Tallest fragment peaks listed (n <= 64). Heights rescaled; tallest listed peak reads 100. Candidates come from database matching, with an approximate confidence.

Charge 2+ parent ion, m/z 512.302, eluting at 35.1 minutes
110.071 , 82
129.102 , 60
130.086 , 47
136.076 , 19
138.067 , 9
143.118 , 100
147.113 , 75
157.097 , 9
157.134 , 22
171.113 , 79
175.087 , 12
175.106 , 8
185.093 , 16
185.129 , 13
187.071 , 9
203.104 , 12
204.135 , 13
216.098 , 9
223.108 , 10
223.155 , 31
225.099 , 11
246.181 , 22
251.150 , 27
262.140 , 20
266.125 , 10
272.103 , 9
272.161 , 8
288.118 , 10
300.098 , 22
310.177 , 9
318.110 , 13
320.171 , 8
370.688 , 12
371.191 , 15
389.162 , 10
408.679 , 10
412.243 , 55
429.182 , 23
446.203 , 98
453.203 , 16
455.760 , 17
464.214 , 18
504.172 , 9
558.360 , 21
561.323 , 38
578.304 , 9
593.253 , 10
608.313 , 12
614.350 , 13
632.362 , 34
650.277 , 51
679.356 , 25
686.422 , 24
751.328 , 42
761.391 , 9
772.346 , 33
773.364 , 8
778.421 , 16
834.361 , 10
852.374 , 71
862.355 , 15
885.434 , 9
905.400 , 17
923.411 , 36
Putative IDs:
- LSHQAAAVVK 99%
Bond coverage: 8 of 9; Observed mass: 1022.589 Da; Order not shown by the fragments: none
Fragment assignments: 110.07 [imm. H]; 129.10 [y1-18]; 130.09 [y1-17]; 147.11 [y1]; 246.18 [y2]; 320.17 [b3-18]; 412.24 [y8^2+]; 455.76 [y9^2+]; 558.36 [y6]; 608.31 [b6]; 679.36 [b7]; 686.42 [y7]; 761.39 [b8-17]; 778.42 [b8]

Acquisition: The protease here was trypsin. The experiment used HCD for fragmentation.